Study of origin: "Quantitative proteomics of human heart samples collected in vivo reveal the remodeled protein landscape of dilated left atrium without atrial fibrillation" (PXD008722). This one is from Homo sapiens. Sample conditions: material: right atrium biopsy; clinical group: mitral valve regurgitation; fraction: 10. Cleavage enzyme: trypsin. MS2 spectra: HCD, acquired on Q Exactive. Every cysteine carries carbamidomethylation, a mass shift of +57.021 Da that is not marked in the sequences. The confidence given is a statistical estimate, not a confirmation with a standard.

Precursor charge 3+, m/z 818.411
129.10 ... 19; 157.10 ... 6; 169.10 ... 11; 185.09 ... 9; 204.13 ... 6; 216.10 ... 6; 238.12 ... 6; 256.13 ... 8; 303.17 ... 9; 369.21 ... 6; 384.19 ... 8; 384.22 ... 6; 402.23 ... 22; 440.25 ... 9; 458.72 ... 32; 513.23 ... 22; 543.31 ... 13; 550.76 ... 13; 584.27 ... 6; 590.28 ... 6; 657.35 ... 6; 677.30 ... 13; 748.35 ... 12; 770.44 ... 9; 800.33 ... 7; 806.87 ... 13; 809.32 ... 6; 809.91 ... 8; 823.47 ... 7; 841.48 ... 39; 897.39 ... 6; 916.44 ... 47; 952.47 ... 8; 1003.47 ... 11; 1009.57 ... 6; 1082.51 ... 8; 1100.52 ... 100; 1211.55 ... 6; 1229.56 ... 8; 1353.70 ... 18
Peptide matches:
* SSKVPSALAPASQEPSPAASAEADGK, probability 99%
Mods: none; Theoretical neutral mass: 2452.2082 Da; Explained intensity: 90%; Backbone bonds with an ion: 14 of 25; Source protein: Dynamin-1-like protein (DNM1L, O00429); Residues: 533-558
Annotated peaks:
- y1-H2O, 129.10
- int PS-CO, 157.10
- int AP, 169.10
- int PS, 185.09
- y2, 204.13
- int SQ, 216.10
- int PSA-H2O, 238.12
- int PSA, 256.13
- b3, 303.17
- int PSAL, 369.21
- int PASQ, 384.19
- b4-H2O, 384.22
- b4, 402.23
- int PSALA, 440.25
- y10^2, 458.72
- int PASQE, 513.23
- y12^2, 550.76
- y6, 590.28
- b7, 657.35
- y7, 677.30
- y8, 748.35
- b8, 770.44
- y17^2, 806.87
- b9-H2O, 823.47
- b9, 841.48
- y10, 916.44
- y11, 1003.47
- b11, 1009.57
- y12-H2O, 1082.51
- y12, 1100.52
- y13-H2O, 1211.55
- y13, 1229.56
- b14, 1353.70